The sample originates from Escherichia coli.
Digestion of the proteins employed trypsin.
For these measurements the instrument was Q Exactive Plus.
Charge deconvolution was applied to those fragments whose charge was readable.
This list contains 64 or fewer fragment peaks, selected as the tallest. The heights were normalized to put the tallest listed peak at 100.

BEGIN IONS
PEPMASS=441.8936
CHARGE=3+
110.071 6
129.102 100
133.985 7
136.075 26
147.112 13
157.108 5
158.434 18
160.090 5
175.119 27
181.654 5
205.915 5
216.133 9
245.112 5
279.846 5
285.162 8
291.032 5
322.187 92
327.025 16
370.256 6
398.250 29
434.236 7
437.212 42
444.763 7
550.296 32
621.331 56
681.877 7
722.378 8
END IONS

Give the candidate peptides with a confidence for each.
{"SKNGNTTAIDFR": "99%"}

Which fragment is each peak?
| m/z | ion |
|---|---|
| 322.187 | y2 |
| 621.331 | y5 |
| 437.212 | y3 |
| 550.296 | y4 |
| 175.119 | y1 |
| 216.133 | b2 |
| 722.378 | y6 |
| 157.108 | y1-H2O |

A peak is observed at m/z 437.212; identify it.
At m/z 437.212: y3, corresponding to the last 3 residues (DFR), charge 1+.

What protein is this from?
Glutathione hydrolase proenzyme (ggt, P18956), residues 103 to 114.

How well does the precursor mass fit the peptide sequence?
From the calculated m/z, 441.8932, an error of +0.8 ppm follows.